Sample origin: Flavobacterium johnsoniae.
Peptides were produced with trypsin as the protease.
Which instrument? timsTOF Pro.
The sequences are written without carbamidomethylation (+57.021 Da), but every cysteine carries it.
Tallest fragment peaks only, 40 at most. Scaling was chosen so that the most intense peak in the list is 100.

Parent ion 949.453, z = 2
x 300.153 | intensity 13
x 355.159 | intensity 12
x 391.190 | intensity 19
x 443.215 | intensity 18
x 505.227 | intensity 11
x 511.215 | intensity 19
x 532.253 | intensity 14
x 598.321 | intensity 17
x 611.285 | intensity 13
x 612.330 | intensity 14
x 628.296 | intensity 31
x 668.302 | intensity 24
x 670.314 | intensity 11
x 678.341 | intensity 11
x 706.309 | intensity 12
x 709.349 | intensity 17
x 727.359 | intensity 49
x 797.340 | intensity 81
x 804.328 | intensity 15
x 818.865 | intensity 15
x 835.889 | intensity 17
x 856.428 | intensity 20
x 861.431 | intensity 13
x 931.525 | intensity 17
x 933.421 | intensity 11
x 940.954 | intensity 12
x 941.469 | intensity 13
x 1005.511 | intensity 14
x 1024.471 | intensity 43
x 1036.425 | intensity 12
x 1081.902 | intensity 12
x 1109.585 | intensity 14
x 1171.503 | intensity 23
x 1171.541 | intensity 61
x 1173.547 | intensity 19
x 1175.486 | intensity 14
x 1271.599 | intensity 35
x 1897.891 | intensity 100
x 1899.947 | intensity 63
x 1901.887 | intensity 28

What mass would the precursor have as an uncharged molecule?
Mass (neutral) 1896.891 Da, computed as (m/z − 1.00728) × 2.

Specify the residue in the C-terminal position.
R, that is, arginine.

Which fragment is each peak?
* 300.15 = b3
* 391.19 = y3
* 505.23 = y4
* 511.22 = b5-H2O
* 628.30 = b6
* 668.30 = y5
* 709.35 = b7-H2O
* 727.36 = b7
* 797.34 = y6
* 856.43 = b8-H2O
* 940.95 = precursor-NH3++
* 1024.47 = y8
* 1171.54 = y9
* 1897.89 = precursor

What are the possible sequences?
* EVANDVVFNLEYNSER | very strong, 99%

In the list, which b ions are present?
b3, b6 and b7.